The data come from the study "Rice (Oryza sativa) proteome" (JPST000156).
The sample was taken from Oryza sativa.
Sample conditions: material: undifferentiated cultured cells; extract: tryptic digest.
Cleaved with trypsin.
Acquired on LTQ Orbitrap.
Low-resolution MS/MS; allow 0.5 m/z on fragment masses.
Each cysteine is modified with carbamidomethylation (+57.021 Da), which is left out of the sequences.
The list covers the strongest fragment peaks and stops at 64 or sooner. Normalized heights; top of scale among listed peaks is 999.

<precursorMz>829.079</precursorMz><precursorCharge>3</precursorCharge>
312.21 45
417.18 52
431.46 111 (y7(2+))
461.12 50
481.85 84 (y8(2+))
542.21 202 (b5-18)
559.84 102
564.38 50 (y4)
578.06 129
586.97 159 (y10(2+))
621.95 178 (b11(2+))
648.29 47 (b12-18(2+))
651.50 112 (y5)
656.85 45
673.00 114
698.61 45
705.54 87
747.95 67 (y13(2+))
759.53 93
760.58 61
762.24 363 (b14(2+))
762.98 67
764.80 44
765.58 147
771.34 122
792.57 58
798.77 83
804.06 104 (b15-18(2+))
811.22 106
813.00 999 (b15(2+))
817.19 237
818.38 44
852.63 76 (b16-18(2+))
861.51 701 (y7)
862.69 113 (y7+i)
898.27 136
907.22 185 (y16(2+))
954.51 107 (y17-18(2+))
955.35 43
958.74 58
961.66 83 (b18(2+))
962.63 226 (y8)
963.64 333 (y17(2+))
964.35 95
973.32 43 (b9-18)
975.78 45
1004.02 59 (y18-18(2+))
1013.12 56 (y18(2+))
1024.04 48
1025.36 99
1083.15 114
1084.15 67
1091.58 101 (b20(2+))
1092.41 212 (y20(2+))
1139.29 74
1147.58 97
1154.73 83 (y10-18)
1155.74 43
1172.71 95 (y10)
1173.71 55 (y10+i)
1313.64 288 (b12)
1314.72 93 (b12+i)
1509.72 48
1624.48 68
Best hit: [+42.0106]-MEGTVLCSANHAPLTPISFLER
ID confidence: very high
Mods: acetylation on the N-terminus; Matched intensity: 66%; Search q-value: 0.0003; Neutral mass: 2484.215 Da